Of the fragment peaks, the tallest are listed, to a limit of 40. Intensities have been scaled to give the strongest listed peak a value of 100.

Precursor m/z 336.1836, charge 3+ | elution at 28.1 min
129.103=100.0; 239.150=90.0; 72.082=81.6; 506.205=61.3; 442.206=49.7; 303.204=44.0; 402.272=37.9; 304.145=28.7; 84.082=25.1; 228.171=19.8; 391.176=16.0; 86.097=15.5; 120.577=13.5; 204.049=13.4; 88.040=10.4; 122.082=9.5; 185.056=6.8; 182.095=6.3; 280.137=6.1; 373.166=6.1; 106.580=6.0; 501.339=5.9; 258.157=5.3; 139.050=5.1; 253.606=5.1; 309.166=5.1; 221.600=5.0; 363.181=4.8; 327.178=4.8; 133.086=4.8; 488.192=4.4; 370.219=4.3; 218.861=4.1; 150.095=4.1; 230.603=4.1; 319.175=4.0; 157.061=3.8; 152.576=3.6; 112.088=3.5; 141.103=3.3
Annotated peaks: y(3) = 303.20 | y(4) = 402.27 | y(5) = 501.34 | b(2) = 304.15 | b(2)²⁺ = 152.58 | b(3) = 391.18 | b(4) = 506.21 | b(4)²⁺ = 253.61 | b(3)-CH4SO = 327.18 | b(3)-H2O = 373.17 | b(4)-CH4SO = 442.21 | b(4)-H2O = 488.19 | a(3) = 363.18 | internal VK = 228.17 | immonium V = 72.08 | immonium K-NH3 = 84.08 | immonium D = 88.04 | immonium R-NH3 = 112.09
Proposed sequence: RM[Oxidation]SDVVKGV
Probability: 0.99
Modified residues: oxidation on M2 | Chemical formula: C41H75N13O14S | Error: +1.2 ppm | Cleavages seen: 5 of 8 | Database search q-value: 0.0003 | From protein: La-related protein 4 (LARP4, Q71RC2) | Species: Homo sapiens

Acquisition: Taxonomy: Homo sapiens. Conditions of this sample: extract: MHC class I immunoprecipitated peptides. These are peptides measured without any protease digest. Data acquired on orbitrap.